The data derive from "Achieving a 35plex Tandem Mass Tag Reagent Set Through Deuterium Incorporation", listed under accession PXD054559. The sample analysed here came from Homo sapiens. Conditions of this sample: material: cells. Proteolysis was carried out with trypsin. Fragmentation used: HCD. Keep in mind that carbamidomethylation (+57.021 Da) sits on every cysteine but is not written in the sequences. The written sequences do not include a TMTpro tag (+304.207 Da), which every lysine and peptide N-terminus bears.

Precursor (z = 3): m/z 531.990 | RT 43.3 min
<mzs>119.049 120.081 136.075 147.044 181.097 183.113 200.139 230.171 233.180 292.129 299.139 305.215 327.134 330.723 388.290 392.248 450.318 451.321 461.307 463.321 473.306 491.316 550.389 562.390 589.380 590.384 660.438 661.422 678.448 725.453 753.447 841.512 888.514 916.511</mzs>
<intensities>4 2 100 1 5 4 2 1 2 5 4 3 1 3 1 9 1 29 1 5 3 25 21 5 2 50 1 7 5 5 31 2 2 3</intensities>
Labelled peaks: 451.321 y1 +K, 550.389 y2 +V, 678.448 y3 +Q, 841.512 y4 +Y, 392.248 b1 +S, 491.316 b2 +V, 590.384 b3 +V, 753.447 b4 +Y, 916.511 b5 +Y, 660.438 y3-H2O, 661.422 y3-NH3, 473.306 b2-H2O, 463.321 a2, 562.390 a3, 725.453 a4, 888.514 a5, 292.129 internal-YQ, 299.139 internal-YY-CO, 327.134 internal-YY, 136.075 Y immonium, 305.215 intact tag
Matches:
#1 SVVYYQVK 99%
Mods: only the fixed ones; Formula: C63[13C]14H122N12[15N]4O19; Matched intensity: 92%; Residues whose order the peaks leave open: none